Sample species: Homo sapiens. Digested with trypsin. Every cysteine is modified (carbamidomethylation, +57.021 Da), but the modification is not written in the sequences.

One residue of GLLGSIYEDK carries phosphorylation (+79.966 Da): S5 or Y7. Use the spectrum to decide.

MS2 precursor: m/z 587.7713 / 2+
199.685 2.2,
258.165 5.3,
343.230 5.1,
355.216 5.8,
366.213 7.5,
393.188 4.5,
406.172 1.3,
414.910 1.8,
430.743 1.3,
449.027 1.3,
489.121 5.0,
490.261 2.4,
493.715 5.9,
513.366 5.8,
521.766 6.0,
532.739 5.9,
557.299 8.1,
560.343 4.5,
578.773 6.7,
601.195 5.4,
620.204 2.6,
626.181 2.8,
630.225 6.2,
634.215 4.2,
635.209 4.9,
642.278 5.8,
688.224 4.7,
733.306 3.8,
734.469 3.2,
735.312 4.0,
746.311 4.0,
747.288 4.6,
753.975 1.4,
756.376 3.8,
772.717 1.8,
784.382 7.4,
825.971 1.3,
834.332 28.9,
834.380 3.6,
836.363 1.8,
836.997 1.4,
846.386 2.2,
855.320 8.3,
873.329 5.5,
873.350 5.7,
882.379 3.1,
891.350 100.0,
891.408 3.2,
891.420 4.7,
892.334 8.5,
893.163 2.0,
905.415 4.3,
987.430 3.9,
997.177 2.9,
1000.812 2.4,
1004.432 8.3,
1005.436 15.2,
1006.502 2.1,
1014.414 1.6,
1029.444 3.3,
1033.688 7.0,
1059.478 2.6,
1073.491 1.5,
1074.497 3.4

Y7 is the modified position, so the peptide reads GLLGSIY[Phospho]EDK. Modification at Y7 explains y(4) at 634.215 and y(5) at 747.288; modification at S5 does not.

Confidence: almost certain
Peak identities: 493.715 [y(8)-H2O++], 578.773 [p-H2O++], 601.195 [internal IY[Phospho]ED], 634.215 [y(4)], 747.288 [y(5)], 834.332 [y(6)], 873.329 [y(7)-H2O], 891.350 [y(7)], 1004.432 [y(8)]